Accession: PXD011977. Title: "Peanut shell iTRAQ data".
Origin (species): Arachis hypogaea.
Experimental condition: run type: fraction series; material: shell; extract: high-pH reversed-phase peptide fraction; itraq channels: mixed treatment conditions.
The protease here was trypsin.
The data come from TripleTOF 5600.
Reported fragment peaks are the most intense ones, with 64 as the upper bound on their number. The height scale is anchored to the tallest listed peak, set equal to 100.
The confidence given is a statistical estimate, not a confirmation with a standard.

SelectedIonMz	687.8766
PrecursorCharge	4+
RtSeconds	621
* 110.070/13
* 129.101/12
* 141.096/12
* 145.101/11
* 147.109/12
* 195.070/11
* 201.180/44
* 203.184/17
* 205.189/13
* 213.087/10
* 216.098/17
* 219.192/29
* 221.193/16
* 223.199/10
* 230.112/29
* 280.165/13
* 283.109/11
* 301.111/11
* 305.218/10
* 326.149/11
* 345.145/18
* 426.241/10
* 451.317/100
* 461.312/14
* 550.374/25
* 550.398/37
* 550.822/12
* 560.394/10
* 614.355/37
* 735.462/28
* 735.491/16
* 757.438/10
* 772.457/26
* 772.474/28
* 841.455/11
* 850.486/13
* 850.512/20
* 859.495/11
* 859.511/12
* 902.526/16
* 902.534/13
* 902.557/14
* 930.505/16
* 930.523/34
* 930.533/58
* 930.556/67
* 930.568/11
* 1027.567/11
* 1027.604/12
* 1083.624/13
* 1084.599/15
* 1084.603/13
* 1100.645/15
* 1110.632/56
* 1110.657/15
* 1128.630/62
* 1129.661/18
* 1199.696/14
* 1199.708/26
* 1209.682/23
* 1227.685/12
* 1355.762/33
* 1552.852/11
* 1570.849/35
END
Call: (+304.21)-RVPDSAPTVQTGGVTQDGQVK(+304.21) - 99%
Mods: an iTRAQ 8-plex tag on the N-terminus and an iTRAQ 8-plex tag on K21
Molecular formula: C103[13C]14H198N34[15N]2O39
Monoisotopic mass: 2747.5027 Da
Explained intensity: 43%
Measured neutral mass: 2747.477 Da
Fragment matches: 216.098 is int TGG, 451.317 is y1, 461.312 is b1, 614.355 is b9^2+, 735.462 is y4, 772.457 is b4, 850.486 is y5, 859.495 is b5, 902.534 is a6, 930.533 is b6, 1027.567 is b7, 1110.632 is b8-H2O, 1128.630 is b8, 1199.708 is a9, 1209.682 is b9-H2O, 1227.685 is b9, 1355.762 is b10, 1552.852 is b13-H2O, 1570.849 is b13